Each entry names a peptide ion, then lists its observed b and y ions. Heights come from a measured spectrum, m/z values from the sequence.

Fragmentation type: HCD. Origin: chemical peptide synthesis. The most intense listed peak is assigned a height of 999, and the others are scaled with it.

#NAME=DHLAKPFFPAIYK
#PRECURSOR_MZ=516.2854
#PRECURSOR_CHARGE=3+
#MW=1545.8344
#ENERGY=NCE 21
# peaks
147.113	99 = y_1
253.093	178 = b_2
283.158	18 = b_5^2
296.179	169 = y_5^2
310.176	90 = y_2
331.685	33 = b_6^2
366.177	131 = b_3
369.713	34 = y_6^2
405.219	97 = b_7^2
423.260	14 = y_3
437.214	80 = b_4
478.753	385 = b_8^2
491.773	368 = y_8^2
494.297	27 = y_4
527.279	22 = b_9^2
555.821	79 = y_9^2
562.798	110 = b_10^2
565.309	57 = b_5
591.340	724 = y_10^2
591.350	724 = y_5
619.340	199 = b_11^2
647.882	999 = y_11^2
700.872	104 = b_12^2
716.411	9 = y_12^2
738.419	110 = y_6
809.430	19 = b_7
885.487	44 = y_7
956.499	45 = b_8
982.540	134 = y_8
1124.589	8 = b_10

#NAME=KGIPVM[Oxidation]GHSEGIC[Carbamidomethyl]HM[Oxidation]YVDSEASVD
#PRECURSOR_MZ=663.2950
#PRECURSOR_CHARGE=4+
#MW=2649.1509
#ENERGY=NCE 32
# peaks
134.045	518 = y_1
186.124	159 = b_2
233.113	514 = y_2
299.208	381 = b_3
391.182	232 = y_4
418.726	163 = b_8^2
555.274	130 = b_11^2
556.255	256 = b_15^3
610.609	522 = b_16^3
643.632	130 = b_17^3
681.974	999 = b_18^3
710.985	499 = b_19^3
753.999	724 = b_20^3
760.361	164 = b_14^2
777.678	181 = b_21^3
915.410	207 = b_16^2
964.944	247 = b_17^2
1022.458	413 = b_18^2

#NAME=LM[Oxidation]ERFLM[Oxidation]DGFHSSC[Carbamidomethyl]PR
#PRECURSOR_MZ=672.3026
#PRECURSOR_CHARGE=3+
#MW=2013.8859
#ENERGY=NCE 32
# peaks
175.119	125 = y_1
261.127	38 = b_2
272.172	88 = y_2
372.166	582 = y_6^2
432.202	38 = y_3
445.701	78 = y_7^2
474.211	343 = y_8^2
519.234	233 = y_4
531.725	29 = y_9^2
534.746	25 = b_8^2
546.270	29 = b_4
563.257	24 = b_9^2
605.242	33 = y_10^2
606.266	999 = y_5
693.339	33 = b_5
705.321	24 = b_11^2
735.319	33 = y_12^2
743.325	416 = y_6
806.423	48 = b_6
813.369	30 = y_13^2
877.891	29 = y_14^2
890.394	73 = y_7
947.415	57 = y_8
1068.485	58 = b_8
1125.507	60 = b_9
1272.575	66 = b_10

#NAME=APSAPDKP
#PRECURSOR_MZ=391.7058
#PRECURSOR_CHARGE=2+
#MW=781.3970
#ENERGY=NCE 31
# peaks
116.071	999 = y_1
169.097	369 = b_2
244.166	473 = y_2
256.129	415 = b_3
356.187	695 = y_7^2
456.245	686 = y_4
614.314	480 = y_6

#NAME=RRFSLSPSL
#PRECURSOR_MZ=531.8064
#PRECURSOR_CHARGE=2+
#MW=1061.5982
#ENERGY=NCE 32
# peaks
132.102	214 = y_1
219.134	173 = y_2
274.159	92 = b_4^2
313.210	73 = b_2
316.187	999 = y_3
330.701	52 = b_5^2
374.217	392 = b_6^2
403.219	184 = y_4
422.743	136 = b_7^2
466.259	648 = b_8^2
516.303	16 = y_5
547.310	18 = b_4
660.394	84 = b_5
747.426	54 = b_6
906.504	42 = y_8

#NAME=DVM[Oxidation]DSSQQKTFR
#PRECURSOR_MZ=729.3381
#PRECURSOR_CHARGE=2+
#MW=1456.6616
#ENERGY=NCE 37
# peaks
175.119	357 = y_1
215.103	557 = b_2
322.187	310 = y_2
362.138	250 = b_3
404.227	19 = y_6^2
423.235	659 = y_3
447.743	76 = y_7^2
477.165	79 = b_4
491.259	336 = y_8^2
548.773	134 = y_9^2
551.330	444 = y_4
564.197	51 = b_5
622.290	203 = y_10^2
671.825	22 = y_11^2
679.389	470 = y_5
807.447	403 = y_6
894.479	754 = y_7
981.511	919 = y_8
1096.538	999 = y_9
1243.574	100 = y_10

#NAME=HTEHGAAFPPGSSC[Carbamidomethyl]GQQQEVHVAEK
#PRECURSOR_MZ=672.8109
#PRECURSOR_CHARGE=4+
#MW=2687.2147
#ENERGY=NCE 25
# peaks
147.113	16 = y_1
317.141	93 = b_6^2
347.193	18 = y_3
352.659	236 = b_7^2
426.193	377 = b_8^2
426.195	377 = b_13^3
474.720	130 = b_9^2
505.215	16 = b_4
580.937	16 = y_16^3
583.320	14 = y_5
598.307	16 = y_10^2
613.288	999 = y_17^3
662.311	23 = y_18^3
704.311	105 = b_7
822.376	40 = y_15^2
851.379	480 = b_8
870.902	533 = y_16^2
919.429	545 = y_17^2
1028.481	14 = y_19^2

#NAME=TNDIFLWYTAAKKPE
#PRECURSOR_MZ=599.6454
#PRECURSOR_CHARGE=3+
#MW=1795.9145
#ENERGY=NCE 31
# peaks
148.060	49 = y_1
187.108	20 = y_3^2
216.098	569 = b_2
245.113	999 = y_2
322.192	37 = y_6^2
331.125	969 = b_3
372.716	101 = y_7^2
373.208	410 = y_3
444.209	70 = b_4
454.248	183 = y_8^2
501.303	202 = y_4
547.287	567 = y_9^2
572.340	218 = y_5
591.277	63 = b_5
603.830	399 = y_10^2
643.377	283 = y_6
677.364	663 = y_11^2
704.361	32 = b_6
733.906	137 = y_12^2
744.425	577 = y_7
791.419	214 = y_13^2
848.441	41 = y_14^2
907.488	503 = y_8
1093.568	340 = y_9
1206.652	74 = y_10
1353.720	50 = y_11

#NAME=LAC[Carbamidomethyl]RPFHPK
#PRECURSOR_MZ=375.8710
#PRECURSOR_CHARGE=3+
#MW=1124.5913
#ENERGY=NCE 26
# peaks
147.113	42 = y_1
185.128	47 = b_2
244.166	452 = y_2
251.134	5 = b_4^2
313.176	1 = y_5^2
345.159	1 = b_3
381.224	12 = y_3
391.227	14 = y_6^2
441.724	16 = b_7^2
471.242	353 = y_7^2
501.260	5 = b_4
506.761	999 = y_8^2
528.293	3 = y_4
625.346	34 = y_5
745.381	23 = b_6
781.447	3 = y_6
882.440	6 = b_7

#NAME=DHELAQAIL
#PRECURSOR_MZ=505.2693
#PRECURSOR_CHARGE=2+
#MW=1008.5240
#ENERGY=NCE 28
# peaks
132.102	130 = y_1
245.186	108 = y_2
253.093	22 = b_2
283.632	12 = b_5^2
316.223	4 = y_3
347.661	233 = b_6^2
382.136	53 = b_3
383.180	227 = b_7^2
439.722	7 = b_8^2
444.282	3 = y_4
495.220	80 = b_4
566.257	149 = b_5
694.315	357 = b_6
765.353	999 = b_7
878.437	93 = b_8